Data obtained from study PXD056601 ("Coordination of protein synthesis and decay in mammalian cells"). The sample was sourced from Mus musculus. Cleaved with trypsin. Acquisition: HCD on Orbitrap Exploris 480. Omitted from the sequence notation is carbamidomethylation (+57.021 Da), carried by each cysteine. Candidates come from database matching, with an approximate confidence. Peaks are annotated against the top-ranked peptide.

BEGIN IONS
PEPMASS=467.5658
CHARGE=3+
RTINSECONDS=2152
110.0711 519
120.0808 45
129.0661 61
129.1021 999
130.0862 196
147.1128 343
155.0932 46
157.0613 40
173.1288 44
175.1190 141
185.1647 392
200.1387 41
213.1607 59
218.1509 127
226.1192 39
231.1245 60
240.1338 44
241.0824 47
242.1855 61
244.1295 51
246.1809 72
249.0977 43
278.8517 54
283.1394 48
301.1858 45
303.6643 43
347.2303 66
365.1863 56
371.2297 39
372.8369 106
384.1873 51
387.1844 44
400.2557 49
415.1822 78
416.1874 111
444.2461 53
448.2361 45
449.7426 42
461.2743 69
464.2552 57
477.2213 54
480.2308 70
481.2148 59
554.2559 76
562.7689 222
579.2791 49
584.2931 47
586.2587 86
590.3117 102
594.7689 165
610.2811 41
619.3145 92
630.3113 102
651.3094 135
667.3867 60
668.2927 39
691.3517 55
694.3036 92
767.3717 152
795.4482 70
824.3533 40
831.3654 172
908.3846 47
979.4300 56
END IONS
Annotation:
y1 147.11
y2 218.15
y3 365.19
y4 464.26
y5 579.28
y6 694.30
y7 831.37
y7++ 416.19
y8++ 480.23
y10++ 594.77
y11++ 651.31
b2 213.16
y1-H2O 129.10
y1-NH3 130.09
y2-H2O 200.14
y3-CH4SO 301.19
y4-CH4SO 400.26
y6-CH4SO 630.31
y7-CH4SO 767.37
y7-CH4SO++ 384.19
y8-CH4SO++ 448.24
y10-CH4SO++ 562.77
y10-NH3++ 586.26
y11-CH4SO++ 619.31
a2 185.16
H immonium 110.07
Putative IDs:
1. VINDKHDDVM(+15.99)AK [0.99]
Modifications: oxidation on M10
Molecular formula: C58H97N17O21S
Explained intensity: 67%
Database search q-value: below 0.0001
Protein match: 26S proteasome non-ATPase regulatory subunit 1 (Psmd1, Q3TXS7)
Residues: 716-727
Measured neutral mass: 1399.676 Da
Stretches of unproven order: N3-D4